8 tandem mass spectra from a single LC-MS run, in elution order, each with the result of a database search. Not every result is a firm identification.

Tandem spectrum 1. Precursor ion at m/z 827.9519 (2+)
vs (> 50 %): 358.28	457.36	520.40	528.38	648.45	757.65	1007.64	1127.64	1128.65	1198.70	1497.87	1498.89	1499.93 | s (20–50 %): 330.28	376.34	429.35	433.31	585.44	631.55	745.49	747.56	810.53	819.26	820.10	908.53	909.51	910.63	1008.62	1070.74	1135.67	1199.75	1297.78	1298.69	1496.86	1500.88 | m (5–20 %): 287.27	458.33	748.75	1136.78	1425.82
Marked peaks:
376.34	y1 +K(tmt)
433.31	y2 +G
520.40	y3 +S
648.45	y4 +Q
747.56	y5 +V
910.63	y6 +Y
1070.74	y7 +C(cam)
1127.64	y8 +G
1198.70	y9 +A
1297.78	y10 +V
287.27	b1 +(tmt)-G
358.28	b2 +A
457.36	b3 +V
528.38	b4 +A
585.44	b5 +G
745.49	b6 +C(cam)
908.53	b7 +Y
1007.64	b8 +V
1135.67	b9 +Q
330.28	a2
429.35	a3
819.26	prec-H2O^2
458.33	b3 isotope
748.75	y5 isotope
909.51	b7 isotope
1008.62	b8 isotope
1128.65	y8 isotope
1136.78	b9 isotope
1199.75	y9 isotope
1298.69	y10 isotope
ID: (tmt)-GAVAGC(cam)YVQSGK(tmt)
Estimated probability: 0.99
Also possible: n/a
Calculated mass: 1653.8914 Da
Share of listed intensity explained: 76%
Bond coverage: 11 of 11

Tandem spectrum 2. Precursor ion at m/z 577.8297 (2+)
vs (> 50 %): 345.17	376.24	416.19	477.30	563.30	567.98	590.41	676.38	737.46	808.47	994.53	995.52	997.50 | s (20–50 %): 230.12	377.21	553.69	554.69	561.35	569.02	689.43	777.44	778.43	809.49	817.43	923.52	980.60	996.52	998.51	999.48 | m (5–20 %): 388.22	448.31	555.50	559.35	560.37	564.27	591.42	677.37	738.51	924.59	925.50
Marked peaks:
778.43	y6
448.31	b2 +(tmt)-FA
561.35	b3 +L
689.43	b4 +Q
817.43	b5 +Q
980.60	b6 +Y
ID: (tmt)-FALQQYR
Estimated probability: 0.90
Also possible: n/a
Calculated mass: 1153.6447 Da
Share of listed intensity explained: 10%
Bond coverage: 6 of 6

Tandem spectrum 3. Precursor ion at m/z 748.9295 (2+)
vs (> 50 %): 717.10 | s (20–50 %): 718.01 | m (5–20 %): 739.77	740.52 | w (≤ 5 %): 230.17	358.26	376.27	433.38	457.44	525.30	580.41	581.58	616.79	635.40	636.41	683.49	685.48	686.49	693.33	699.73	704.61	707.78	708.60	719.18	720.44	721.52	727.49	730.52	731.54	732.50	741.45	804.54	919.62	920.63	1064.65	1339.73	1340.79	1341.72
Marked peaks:
376.27	y1 +K(tmt)
433.38	y2 +G
580.41	y3 +F
739.77	prec-H2O^2
ID: (tmt)-QVM(ox)AELFGK(tmt)
Estimated probability: 0.90
Also possible: n/a
Calculated mass: 1495.8474 Da
Share of listed intensity explained: 5%
Bond coverage: 3 of 8
Protein match: Pyruvate dehydrogenase E1 component subunit alpha (pdhA, Q31LU5)

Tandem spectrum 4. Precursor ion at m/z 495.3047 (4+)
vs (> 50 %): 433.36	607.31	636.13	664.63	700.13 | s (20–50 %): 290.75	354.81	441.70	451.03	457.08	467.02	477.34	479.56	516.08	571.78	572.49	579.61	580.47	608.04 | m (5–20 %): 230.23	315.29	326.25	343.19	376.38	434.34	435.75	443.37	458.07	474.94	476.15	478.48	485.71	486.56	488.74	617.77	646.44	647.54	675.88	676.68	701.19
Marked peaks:
376.38	y1 +K(tmt)
433.36	y2 +G
290.75	y3^2 +M(ox)
326.25	y4^2 +A
354.81	y5^2 +G
579.61	b7^2
636.13	b8^2 +L
664.63	b9^2 +G
700.13	b10^2 +A
434.34	y2 isotope
ID: (tmt)-K(tmt)GELSAILGAM(ox)GK(tmt)
Estimated probability: 0.99
Also possible: n/a
Calculated mass: 1977.1901 Da
Share of listed intensity explained: 40%
Bond coverage: 6 of 12
Protein match: Phenylalanine--tRNA ligase alpha subunit (pheS, Q31LH5)

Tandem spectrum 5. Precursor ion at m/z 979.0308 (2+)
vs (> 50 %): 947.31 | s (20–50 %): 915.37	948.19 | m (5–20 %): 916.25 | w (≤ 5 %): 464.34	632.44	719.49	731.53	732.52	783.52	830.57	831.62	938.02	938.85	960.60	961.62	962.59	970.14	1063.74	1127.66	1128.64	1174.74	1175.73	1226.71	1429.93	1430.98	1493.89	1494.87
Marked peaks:
783.52	y4
1127.66	y8
464.34	b2 +(tmt)-SF
632.44	b4 +PA
731.53	b5 +V
830.57	b6 +V
1174.74	b10
970.14	prec-H2O^2
732.52	b5 isotope
831.62	b6 isotope
1128.64	y8 isotope
1175.73	b10 isotope
ID: (tmt)-SFPAVVGTADM(ox)M(ox)LK(tmt)
Estimated probability: 0.90
Also possible: n/a
Calculated mass: 1956.0466 Da
Share of listed intensity explained: 15%
Bond coverage: 5 of 13
Protein match: Carboxysome assembly protein CcmO (ccmO, P46205)

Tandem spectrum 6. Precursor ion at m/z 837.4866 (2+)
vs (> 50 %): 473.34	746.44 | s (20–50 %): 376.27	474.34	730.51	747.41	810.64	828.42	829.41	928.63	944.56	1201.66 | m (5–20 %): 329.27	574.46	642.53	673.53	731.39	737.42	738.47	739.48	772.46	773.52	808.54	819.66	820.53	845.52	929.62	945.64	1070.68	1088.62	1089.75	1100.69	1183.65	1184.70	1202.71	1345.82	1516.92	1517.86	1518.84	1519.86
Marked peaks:
376.27	y1 +K(tmt)
473.34	y2 +P
673.53	y4 +SL
730.51	y5 +G
928.63	y7 +VV
1100.69	y9 +GD
1345.82	y12 +GGM
329.27	b1 +(tmt)-V
574.46	b4 +GGM
746.44	b6 +GD
845.52	b7 +V
944.56	b8 +V
1088.62	b10 +GS
1201.66	b11 +L
1070.68	b10-H2O
1183.65	b11-H2O
474.34	y2 isotope
731.39	y5 isotope
747.41	b6 isotope
929.62	y7 isotope
945.64	b8 isotope
1089.75	b10 isotope
1184.70	b11-H2O isotope
1202.71	b11 isotope
ID: (tmt)-VGGMGDVVGSLPK(tmt)
Estimated probability: 0.99
Also possible: n/a
Calculated mass: 1672.9588 Da
Share of listed intensity explained: 73%
Bond coverage: 9 of 12

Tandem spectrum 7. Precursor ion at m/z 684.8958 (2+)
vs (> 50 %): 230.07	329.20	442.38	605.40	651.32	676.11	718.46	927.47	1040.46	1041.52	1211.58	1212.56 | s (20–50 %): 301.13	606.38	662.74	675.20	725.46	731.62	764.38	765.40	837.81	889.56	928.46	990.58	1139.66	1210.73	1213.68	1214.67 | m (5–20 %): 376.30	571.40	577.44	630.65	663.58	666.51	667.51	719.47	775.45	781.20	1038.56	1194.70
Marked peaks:
651.32	y6
764.38	y7 +L
927.47	y8 +Y
1040.46	y9 +L
329.20	b1 +(tmt)-V
442.38	b2 +L
605.40	b3 +Y
718.46	b4 +L
775.45	b5 +G
889.56	b6 +N
990.58	b7 +T
1194.70	b9 +FG
301.13	a1
577.44	a3
676.11	prec-H2O^2
606.38	b3 isotope
719.47	b4 isotope
765.40	y7 isotope
928.46	y8 isotope
1041.52	y9 isotope
ID: (tmt)-VLYLGNTFGR
Estimated probability: 0.99
Also possible: n/a
Calculated mass: 1367.7764 Da
Share of listed intensity explained: 63%
Bond coverage: 8 of 9

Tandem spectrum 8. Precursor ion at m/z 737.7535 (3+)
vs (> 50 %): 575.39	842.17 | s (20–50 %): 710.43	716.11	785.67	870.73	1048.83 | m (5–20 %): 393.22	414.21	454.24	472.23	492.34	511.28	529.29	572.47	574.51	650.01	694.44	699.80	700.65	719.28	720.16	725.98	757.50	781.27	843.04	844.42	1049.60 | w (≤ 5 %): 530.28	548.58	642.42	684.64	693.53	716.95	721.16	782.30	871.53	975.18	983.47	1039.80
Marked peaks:
472.23	y5
529.29	y6 +G
642.42	y7 +I
757.50	b5
844.42	b6 +S
650.01	b12^2
785.67	b15^2 +TGI
842.17	b16^2 +I
870.73	b17^2 +G
1048.83	b21^2
454.24	y5-H2O
511.28	y6-H2O
720.16	b14-H2O^2
1039.80	b21-H2O^2
530.28	y6 isotope
ID: (tmt)-LTVTISPTAGGATGIIGPTGTP
Estimated probability: 0.60
Also possible: n/a

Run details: The sample comes from Synechococcus elongatus PCC 7942 = FACHB-805. Sample conditions: strain: PCC 7942; time: dusk; extract: insoluble pellet fraction. The digesting enzyme was trypsin. Instrument and fragmentation method: Orbitrap Fusion Lumos, CID. Fragments were measured at unit resolution, so match them within 0.5 m/z.